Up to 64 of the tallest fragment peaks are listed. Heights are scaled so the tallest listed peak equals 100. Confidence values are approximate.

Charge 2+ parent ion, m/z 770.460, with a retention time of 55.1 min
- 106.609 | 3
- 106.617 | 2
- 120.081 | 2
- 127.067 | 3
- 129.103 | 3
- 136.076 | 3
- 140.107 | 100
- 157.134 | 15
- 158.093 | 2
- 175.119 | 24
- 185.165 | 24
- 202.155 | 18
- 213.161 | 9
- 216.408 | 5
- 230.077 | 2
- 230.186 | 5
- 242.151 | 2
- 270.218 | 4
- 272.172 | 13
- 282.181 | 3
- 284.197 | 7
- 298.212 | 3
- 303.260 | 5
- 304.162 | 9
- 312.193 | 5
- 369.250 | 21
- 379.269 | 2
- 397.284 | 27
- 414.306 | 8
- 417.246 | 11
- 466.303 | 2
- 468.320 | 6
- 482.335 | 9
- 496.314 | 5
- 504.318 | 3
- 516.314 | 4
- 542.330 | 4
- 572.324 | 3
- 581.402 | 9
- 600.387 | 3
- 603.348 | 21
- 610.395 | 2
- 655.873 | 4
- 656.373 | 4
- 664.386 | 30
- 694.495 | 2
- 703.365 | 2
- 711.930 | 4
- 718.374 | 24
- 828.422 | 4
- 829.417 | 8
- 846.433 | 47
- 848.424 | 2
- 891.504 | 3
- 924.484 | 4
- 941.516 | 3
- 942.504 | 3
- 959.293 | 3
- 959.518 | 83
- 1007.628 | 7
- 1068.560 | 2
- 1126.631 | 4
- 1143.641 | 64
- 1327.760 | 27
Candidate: LVK(prop)K(prop)LQDSVLER, 90%
Formula: C69H122N18O21
Theoretical neutral mass: 1538.9032 Da
Matched intensity: 66%
Source protein: Golgi phosphoprotein 3-like (GOLPH3L, Q9H4A5)
Species: Homo sapiens
Assignments:
158.09  y1-NH3
175.12  y1
185.17  a2
213.16  b2
242.15  LQ internal
270.22  K(prop)L-CO internal
284.20  VK(prop) internal
298.21  K(prop)L internal
304.16  y2
369.25  K(prop)K(prop) internal
379.27  b3-H2O
397.28  b3
417.25  y3
468.32  VK(prop)K(prop) internal
482.34  K(prop)K(prop)L internal
516.31  y4
572.32  y9^2
581.40  b4
603.35  y5
610.40  K(prop)K(prop)LQ internal
655.87  y10-NH3^2
656.37  y10-NH3^2+i
664.39  y10^2
718.37  y6
828.42  y7-H2O
846.43  y7
941.52  y8-H2O
959.52  y8
1143.64  y9
1327.76  y10

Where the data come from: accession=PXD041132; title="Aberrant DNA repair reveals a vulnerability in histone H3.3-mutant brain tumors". The sample was prepared from Homo sapiens. Experimental condition: strain: U2OS; material: cells (histone gel bands from total extract). Digest: trypsin. How were the spectra acquired? On Q Exactive HF, using HCD.